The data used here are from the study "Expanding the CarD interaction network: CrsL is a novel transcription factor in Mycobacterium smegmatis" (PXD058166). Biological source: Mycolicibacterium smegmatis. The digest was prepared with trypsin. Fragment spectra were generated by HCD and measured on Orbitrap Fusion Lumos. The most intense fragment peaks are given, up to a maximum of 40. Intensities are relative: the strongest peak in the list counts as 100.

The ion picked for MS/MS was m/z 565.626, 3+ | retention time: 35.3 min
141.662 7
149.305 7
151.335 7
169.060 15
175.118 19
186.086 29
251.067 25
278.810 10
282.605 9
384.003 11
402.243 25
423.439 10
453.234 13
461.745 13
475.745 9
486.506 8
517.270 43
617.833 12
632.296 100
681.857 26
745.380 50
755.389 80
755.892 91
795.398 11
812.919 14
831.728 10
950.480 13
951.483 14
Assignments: b2-NH3 (169.060); y1 (175.118); b2 (186.086); y3 (402.243); b8 2+ (475.745); y4 (517.270); y10 2+ (617.833); y5 (632.296); y11 2+ (681.857); y6 (745.380); y12 2+ (755.389); y12 2+ isotope (755.892); b8 (950.480); b8 isotope (951.483)
Proposed peptide: ANFQRYGLLDDQVR, probability 0.99
PTMs: none
Calculated mass: 1693.8536 Da
Intensity explained: 77%
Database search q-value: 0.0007
Residues the ladder does not order: A1-N2, R5-L8, Q12-V13